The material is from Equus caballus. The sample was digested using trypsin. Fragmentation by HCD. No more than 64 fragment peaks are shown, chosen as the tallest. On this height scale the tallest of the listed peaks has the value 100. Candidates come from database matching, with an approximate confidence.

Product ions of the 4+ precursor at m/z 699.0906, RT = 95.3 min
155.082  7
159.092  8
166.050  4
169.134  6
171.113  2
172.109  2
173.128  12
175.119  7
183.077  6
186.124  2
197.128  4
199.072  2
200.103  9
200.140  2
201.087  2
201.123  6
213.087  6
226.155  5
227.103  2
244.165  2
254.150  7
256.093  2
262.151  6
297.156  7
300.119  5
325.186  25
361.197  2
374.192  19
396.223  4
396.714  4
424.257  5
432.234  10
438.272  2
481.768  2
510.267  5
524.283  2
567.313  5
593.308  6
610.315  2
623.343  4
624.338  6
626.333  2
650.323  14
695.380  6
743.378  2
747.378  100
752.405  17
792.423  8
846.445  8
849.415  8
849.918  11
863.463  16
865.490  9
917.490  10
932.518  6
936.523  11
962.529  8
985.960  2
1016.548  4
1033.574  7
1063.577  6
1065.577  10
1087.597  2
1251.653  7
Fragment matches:
- int(QPV), 325.186
- y7, 752.405
- y15++ isotope, 849.918
- y9, 936.523
- y10, 1065.577
- y8, 865.490
- b2, 200.103
- y15++, 849.415
- Imm-W, 159.092
- y1, 175.119
- b3, 297.156
- y11, 1251.653
- b2-NH3, 183.077
- int(PVQVAE), 624.338
- y6, 695.380
- int(PVQV), 424.257
- y4, 510.267
- int(PDS), 300.119
- b6, 623.343
- b4, 396.223
- b5, 524.283
- y13++, 743.378
- a2, 172.109
- y11++, 626.333
- y18++, 985.960
Peptide candidates:
1) AQPVQVAEGSEPDSFWEALGGKATYR (confidence 0.99)
Mods: none; Monoisotopic mass: 2792.3406 Da; Precursor mass error: -2.6 ppm; Share of listed intensity explained: 36%; Backbone bonds with an ion: 16 of 25; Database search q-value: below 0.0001; Protein: Gelsolin (GSN, Q28372); Position in protein: 576-601; Organism: Equus caballus; Observed mass: 2792.333 Da